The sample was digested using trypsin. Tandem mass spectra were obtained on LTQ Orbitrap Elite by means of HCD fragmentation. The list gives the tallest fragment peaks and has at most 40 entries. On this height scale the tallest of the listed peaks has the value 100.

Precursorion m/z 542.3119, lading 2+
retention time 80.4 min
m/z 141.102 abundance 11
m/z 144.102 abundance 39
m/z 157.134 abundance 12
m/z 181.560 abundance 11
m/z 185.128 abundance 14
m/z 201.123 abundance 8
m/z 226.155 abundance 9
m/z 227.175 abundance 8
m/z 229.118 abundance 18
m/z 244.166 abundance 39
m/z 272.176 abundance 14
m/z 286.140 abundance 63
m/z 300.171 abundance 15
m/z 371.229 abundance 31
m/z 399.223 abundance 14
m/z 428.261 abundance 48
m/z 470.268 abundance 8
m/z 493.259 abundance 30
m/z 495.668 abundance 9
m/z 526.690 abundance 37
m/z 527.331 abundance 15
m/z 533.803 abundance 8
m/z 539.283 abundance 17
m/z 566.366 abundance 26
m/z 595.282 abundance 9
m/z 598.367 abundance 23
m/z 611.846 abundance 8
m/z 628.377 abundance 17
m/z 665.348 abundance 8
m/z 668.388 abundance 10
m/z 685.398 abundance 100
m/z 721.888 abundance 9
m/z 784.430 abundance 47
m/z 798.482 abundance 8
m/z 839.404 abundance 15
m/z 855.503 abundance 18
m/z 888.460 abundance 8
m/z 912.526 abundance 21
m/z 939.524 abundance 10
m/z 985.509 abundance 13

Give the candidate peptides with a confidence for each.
{"IDNLLRDPK": 0.95}

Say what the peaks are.
  201.123 a2
  226.155 y2-H2O
  229.118 b2
  244.166 y2
  533.803 prec-NH3(2+)
  628.377 y5
  855.503 y7